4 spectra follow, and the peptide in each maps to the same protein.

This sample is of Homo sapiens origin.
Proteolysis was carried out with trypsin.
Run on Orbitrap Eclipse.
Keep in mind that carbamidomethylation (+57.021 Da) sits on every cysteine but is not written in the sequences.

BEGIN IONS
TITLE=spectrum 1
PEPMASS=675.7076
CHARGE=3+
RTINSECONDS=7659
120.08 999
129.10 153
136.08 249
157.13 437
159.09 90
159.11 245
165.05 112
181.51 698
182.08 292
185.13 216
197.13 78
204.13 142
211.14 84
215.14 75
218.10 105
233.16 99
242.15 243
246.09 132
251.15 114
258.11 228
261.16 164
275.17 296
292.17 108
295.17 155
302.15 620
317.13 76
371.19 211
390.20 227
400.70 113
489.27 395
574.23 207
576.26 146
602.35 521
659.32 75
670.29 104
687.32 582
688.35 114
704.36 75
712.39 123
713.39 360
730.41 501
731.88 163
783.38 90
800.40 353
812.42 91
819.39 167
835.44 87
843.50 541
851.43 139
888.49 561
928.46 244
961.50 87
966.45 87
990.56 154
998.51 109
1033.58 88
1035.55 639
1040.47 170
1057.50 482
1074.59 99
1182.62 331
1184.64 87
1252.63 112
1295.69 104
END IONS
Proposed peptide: AIYKPVTDFFLQLVDAGK
Match confidence: 99%
What each peak is:
imm(F) 120.08
y(1)-H2O+ 129.10
imm(Y) 136.08
a(2)+ 157.13
b(2)+ 185.13
int(PV) 197.13
y(2)+ 204.13
int(FL-CO) 233.16
int(LQ) 242.15
int(FL) 261.16
y(3)+ 275.17
int(YK) 292.17
y(4)+ 390.20
y(5)+ 489.27
y(6)+ 602.35
b(12)++ 712.39
y(7)-NH3+ 713.39
y(7)+ 730.41
y(8)+ 843.50
b(8)+ 888.49
y(9)+ 990.56
b(9)+ 1035.55
b(10)+ 1182.62

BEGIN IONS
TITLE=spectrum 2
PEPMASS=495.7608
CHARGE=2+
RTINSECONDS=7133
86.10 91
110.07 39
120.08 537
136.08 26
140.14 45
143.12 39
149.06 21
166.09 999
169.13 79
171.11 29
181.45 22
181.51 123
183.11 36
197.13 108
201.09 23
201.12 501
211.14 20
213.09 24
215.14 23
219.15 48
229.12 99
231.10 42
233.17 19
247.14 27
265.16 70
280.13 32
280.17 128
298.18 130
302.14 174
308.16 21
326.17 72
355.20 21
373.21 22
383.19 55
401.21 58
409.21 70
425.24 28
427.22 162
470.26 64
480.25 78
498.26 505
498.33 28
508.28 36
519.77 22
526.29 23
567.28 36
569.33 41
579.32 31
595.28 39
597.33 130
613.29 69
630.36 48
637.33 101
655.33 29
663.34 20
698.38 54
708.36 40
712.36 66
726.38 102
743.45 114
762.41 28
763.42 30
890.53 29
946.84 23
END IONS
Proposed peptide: DLPVTEAVF
Match confidence: 99%
What each peak is:
imm(L/I) 86.10
imm(F) 120.08
int(AV-CO) 143.12
y(1)+ 166.09
int(PV-CO) 169.13
int(AV) 171.11
int(PV) 197.13
int(EA) 201.09
a(2)+ 201.12
int(LP) 211.14
int(TE-H2O) 213.09
b(2)+ 229.12
int(TE) 231.10
y(2)-H2O+ 247.14
y(2)+ 265.16
a(3)+ 298.18
int(TEA) 302.14
b(3)-H2O+ 308.16
b(3)+ 326.17
int(VTEA) 401.21
b(4)+ 425.24
int(PVTE) 427.22
int(PVTEA) 498.26
b(5)-H2O+ 508.28
b(5)+ 526.29
int(PVTEAV) 597.33
b(6)-H2O+ 637.33
b(6)+ 655.33
b(7)-H2O+ 708.36
b(7)+ 726.38
y(7)+ 762.41

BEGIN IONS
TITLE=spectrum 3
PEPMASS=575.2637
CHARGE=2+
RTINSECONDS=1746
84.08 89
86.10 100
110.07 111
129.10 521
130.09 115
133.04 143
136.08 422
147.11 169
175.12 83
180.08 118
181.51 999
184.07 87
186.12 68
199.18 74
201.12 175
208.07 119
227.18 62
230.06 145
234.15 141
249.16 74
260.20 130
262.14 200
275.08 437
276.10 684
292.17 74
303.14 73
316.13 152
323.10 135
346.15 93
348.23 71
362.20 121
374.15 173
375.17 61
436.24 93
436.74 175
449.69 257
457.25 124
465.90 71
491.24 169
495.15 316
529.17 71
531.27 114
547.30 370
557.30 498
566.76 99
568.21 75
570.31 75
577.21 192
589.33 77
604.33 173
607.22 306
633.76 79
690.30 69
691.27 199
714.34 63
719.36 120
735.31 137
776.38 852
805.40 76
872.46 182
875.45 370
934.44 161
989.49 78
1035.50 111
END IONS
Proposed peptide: CNVGDIEGASK
Match confidence: 99%
What each peak is:
imm(K-NH3) 84.08
imm(L/I) 86.10
y(1)-H2O+ 129.10
y(1)-NH3+ 130.09
a(1)+ 133.04
y(1)+ 147.11
y(2)+ 234.15
b(2)+ 275.08
a(3)+ 346.15
y(4)+ 362.20
b(3)+ 374.15
y(5)+ 491.24
b(5)-NH3+ 529.17
y(6)+ 604.33
y(7)+ 719.36
y(8)+ 776.38
y(9)+ 875.45
y(10)+ 989.49

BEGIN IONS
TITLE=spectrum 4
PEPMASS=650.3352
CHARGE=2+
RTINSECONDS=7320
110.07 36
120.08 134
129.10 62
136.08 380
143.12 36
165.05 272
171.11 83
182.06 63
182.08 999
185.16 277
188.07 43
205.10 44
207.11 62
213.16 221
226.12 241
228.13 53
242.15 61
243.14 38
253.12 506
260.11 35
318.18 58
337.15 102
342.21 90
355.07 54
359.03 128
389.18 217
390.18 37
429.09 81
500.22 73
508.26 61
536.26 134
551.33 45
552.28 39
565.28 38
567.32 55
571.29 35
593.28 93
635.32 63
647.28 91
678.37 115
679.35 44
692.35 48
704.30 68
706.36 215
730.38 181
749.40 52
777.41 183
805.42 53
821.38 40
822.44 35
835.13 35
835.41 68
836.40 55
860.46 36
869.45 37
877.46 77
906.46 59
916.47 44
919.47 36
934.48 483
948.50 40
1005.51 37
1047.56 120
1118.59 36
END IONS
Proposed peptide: VIEPQYFGLAY
Match confidence: 99%
What each peak is:
imm(F) 120.08
imm(Y) 136.08
int(GL) 171.11
y(1)+ 182.08
a(2)+ 185.16
int(FG) 205.10
b(2)+ 213.16
int(PQ) 226.12
int(GLA) 242.15
y(2)+ 253.12
int(FGL) 318.18
b(3)+ 342.21
int(PQY) 389.18
int(PQYF) 536.26
b(5)+ 567.32
int(PQYFG) 593.28
int(PQYFGL) 706.36
b(6)+ 730.38
b(7)+ 877.46
b(8)-H2O+ 916.47
b(8)+ 934.48
b(9)+ 1047.56
b(10)+ 1118.59

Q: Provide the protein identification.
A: Leucine-rich PPR motif-containing protein, mitochondrial (LRPPRC, P42704).

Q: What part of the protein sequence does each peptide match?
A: CNVGDIEGASK (208-218), DLPVTEAVF (227-235), VIEPQYFGLAY (1210-1220), AIYKPVTDFFLQLVDAGK (1249-1266).

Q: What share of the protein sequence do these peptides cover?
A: Coverage: 49 of 1394 residues, 4%.